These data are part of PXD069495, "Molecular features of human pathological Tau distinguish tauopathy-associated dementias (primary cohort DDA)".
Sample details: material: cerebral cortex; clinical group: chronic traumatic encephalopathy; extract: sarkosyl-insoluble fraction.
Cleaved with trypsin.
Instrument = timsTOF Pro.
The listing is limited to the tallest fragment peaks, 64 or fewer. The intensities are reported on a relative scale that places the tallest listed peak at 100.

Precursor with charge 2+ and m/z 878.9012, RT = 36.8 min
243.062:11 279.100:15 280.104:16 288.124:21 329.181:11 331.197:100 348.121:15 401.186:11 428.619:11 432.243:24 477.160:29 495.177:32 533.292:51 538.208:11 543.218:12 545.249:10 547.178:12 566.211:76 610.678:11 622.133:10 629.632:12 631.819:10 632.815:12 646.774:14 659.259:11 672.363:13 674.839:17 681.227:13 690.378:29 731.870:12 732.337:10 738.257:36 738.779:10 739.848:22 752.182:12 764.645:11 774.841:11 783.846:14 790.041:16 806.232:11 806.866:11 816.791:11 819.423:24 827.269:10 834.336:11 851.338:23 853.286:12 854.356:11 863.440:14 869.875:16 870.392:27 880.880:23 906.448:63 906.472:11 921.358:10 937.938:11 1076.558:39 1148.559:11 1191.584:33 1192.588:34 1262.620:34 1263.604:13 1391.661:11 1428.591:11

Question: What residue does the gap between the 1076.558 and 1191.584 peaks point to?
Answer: That is a gap of 115.026, so it matches aspartate (D) (residue mass 115.027).

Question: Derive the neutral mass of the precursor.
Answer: Evaluating 2 × (m/z − 1.00728) gives 1755.788 Da.

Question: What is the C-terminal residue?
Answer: It is lysine (K).

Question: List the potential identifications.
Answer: DYSEADGLSER(+0.98)TTPSK
Match probability: 0.90

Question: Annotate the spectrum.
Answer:
| m/z | ion |
|---|---|
| 331.20 | y3 |
| 566.21 | b5 |
| 906.45 | y8 |
| 533.29 | y5 |
| 1076.56 | y10 |
| 738.26 | b7 |
| 1262.62 | y12 |
| 1192.59 | y11+i |
| 1191.58 | y11 |
| 495.18 | b4 |
| 477.16 | b4-H2O |
| 690.38 | y6 |
| 870.39 | p-NH3^2 |
| 819.42 | y7 |
| 432.24 | y4 |
| 851.34 | b8 |
| 739.85 | y14^2 |
| 869.88 | p-H2O^2 |
| 279.10 | b2 |
| 348.12 | b3-H2O |
| 681.23 | b6 |
| 672.36 | y6-H2O |
| 1391.66 | y13 |
| 631.82 | y12^2 |

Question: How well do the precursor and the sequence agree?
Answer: That is an error of +4.5 ppm, since the calculated m/z is 878.8972.